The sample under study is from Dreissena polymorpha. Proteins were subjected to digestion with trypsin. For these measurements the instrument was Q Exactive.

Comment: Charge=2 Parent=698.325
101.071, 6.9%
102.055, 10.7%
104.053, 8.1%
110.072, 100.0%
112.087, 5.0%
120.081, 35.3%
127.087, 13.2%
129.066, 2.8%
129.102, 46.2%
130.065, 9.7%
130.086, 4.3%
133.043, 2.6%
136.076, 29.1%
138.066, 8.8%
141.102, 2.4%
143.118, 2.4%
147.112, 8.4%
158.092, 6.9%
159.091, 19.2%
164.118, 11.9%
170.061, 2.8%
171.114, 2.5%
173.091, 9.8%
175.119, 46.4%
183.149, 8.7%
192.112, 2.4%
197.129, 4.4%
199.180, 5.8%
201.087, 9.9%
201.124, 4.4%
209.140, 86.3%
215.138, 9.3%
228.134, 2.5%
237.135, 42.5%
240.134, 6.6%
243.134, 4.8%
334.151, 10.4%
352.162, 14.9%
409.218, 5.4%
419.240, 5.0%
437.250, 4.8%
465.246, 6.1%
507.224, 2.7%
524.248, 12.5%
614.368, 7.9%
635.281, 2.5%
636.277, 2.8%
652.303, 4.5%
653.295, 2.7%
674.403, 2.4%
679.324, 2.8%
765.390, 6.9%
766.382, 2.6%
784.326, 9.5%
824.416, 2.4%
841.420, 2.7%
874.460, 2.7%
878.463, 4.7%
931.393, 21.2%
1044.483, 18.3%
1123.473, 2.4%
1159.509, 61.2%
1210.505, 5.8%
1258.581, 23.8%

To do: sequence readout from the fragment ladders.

Precursor at m/z 698.325 and 2+, hence neutral mass 1394.635 Da.

The y ladder begins at 19.018 (water plus a proton) and is read from the C-terminus:
y1 175.119: +156.101 = R
y 524.248: +349.129 = possibly W + Y
y 653.295: +129.047 = E
y 784.326: +131.031 = M
y 931.393: +147.067 = F
y 1044.483: +113.090 = L/I
y 1159.509: +115.026 = D
y 1258.581: +99.072 = V
Last y ion to MH+: 137.06 = H

Series: b; read from: N-terminus; start: a proton (1.007):
b2 237.135: +236.128 = possibly H + V
b3 352.162: +115.027 = D
b4 465.246: +113.084 = L/I

Result: HVDLFME<gap 349.129>R, incomplete where a mass is shown. Read L as L or I.

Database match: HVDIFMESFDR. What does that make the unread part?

349.129: SFD, 349.127 by calculation
Calculated mass 1394.629 Da; observed 1394.635 Da.

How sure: very high
Peak annotations:
102.055	Imm-E
104.053	Imm-M
110.072	Imm-H
112.087	Imm-R-NH3
120.081	Imm-F
158.092	y(1)-NH3+
175.119	y(1)+
209.140	a(2)+
237.135	b(2)+
334.151	b(3)-H2O+
352.162	b(3)+
437.250	a(4)+
465.246	b(4)+
507.224	y(4)-NH3+
524.248	y(4)+
635.281	y(5)-H2O+
653.295	y(5)+
784.326	y(6)+
931.393	y(7)+
1044.483	y(8)+
1159.509	y(9)+
1258.581	y(10)+